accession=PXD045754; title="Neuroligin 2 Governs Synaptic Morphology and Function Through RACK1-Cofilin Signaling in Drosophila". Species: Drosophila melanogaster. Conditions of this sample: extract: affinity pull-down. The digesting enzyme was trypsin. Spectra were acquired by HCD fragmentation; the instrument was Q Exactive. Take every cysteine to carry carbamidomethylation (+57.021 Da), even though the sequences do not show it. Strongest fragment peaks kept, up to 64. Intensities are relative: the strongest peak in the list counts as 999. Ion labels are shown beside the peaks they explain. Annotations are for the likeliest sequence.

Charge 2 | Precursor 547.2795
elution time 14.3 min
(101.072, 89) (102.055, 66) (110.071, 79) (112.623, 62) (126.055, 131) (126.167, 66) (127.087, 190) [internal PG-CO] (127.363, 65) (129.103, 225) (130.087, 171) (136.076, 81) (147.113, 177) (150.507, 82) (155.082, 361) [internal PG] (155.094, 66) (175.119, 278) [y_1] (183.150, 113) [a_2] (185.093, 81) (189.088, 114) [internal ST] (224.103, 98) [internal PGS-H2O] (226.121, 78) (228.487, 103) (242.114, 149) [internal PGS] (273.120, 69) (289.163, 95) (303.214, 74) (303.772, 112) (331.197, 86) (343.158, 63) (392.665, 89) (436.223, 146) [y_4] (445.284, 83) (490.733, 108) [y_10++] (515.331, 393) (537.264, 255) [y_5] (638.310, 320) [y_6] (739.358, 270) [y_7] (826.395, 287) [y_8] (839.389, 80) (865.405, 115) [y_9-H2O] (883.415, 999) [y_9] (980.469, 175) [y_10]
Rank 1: LPGSTTTSSSR
Estimated probability: 0.99
Modified residues: none
Elemental formula: C43H76N14O19
Bonds covered: 8 of 10
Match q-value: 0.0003
Measured neutral mass: 1092.544 Da
Order taken from the database: none